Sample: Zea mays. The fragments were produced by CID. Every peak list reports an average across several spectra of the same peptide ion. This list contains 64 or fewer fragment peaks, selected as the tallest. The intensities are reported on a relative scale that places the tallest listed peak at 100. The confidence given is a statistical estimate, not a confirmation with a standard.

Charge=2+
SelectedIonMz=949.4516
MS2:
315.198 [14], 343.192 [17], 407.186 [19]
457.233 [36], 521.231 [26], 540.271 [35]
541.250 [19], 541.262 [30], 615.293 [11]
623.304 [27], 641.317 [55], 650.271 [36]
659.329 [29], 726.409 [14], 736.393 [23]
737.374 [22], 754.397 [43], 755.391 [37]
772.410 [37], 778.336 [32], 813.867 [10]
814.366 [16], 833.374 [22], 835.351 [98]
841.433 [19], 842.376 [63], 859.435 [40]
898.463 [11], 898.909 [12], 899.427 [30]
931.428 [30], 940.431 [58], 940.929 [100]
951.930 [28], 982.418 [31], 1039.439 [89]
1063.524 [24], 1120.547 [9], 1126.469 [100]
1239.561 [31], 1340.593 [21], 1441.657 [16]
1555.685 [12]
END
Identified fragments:
* 1126.469 = y10
* 940.929 = prec-NH3++
* 835.351 = y7
* 1039.439 = y9
* 842.376 = y16++
* 940.431 = prec-H2O++
* 641.317 = b7-H2O
* 754.397 = b8-H2O
* 859.435 = b9
* 755.391 = b8-NH3
* 772.410 = b8
* 457.233 = b5
* 650.271 = y5
* 540.271 = b6-H2O
* 778.336 = y6
* 982.418 = y8
* 1239.561 = y11
* 899.427 = b10-NH3
* 541.262 = b6-NH3
* 659.329 = b7
* 521.231 = y4
* 1063.524 = b11
* 833.374 = y16-H2O++
* 1340.593 = y12
* 407.186 = y3
* 841.433 = b9-H2O
* 343.192 = b4
* 814.366 = y15++ isotope
* 1441.657 = y13
* 315.198 = a4
* 1555.685 = y14
* 898.909 = y17++
* 898.463 = b10-H2O
* 813.867 = y15++
* 1120.547 = b12
Suggested sequence: TLGANTTLSGFGQENMEK (99%)
Modified residues: none; Elemental formula: C79H128N22O30S; Monoisotopic mass: 1896.8887 Da; Cleavages seen: 15 of 17